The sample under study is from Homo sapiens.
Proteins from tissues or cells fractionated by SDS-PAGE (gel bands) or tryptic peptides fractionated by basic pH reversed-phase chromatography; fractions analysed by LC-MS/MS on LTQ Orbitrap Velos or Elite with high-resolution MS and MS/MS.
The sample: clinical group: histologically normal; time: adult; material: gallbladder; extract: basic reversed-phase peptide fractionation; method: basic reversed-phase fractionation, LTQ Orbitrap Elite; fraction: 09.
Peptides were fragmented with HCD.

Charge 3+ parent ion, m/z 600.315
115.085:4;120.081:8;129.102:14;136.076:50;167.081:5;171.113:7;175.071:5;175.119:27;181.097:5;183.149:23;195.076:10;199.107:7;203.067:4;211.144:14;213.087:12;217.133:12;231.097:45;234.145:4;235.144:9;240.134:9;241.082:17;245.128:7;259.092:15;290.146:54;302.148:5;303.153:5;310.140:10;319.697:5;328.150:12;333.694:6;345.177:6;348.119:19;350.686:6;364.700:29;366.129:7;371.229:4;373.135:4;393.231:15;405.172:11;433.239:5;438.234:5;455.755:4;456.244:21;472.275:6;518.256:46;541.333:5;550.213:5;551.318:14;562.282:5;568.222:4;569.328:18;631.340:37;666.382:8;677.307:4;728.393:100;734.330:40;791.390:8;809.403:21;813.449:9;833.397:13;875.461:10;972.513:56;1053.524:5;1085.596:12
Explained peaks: 175.119 = y1, 290.146 = y2, 405.172 = y3, 518.256 = y4, 631.340 = y5, 728.393 = y6, 364.700 = y6^2, 875.461 = y7, 438.234 = y7^2, 972.513 = y8, 1085.596 = y9, 259.092 = b2, 241.082 = b2-18, 568.222 = b5-18, 809.403 = b7-18, 1053.524 = b9-18, 231.097 = a2, 328.150 = a3, 171.113 = int. PT-28, 181.097 = int. PT-18, 183.149 = int. LP-28, 199.107 = int. PT, 211.144 = int. LP, 217.133 = int. PF-28, 245.128 = int. PF, 371.229 = int. EKL, 456.244 = int. PTEK, 472.275 = int. TEKL, 569.328 = int. PTEKL, 666.382 = int. PTEKLP, 120.081 = immonium F
Proposed sequence: EEPTEKLPFPIIDDR (0.99)
Theoretical neutral mass: 1797.9149 Da
Matched intensity: 66%
Organism: Homo sapiens
Neutral mass: 1797.923 Da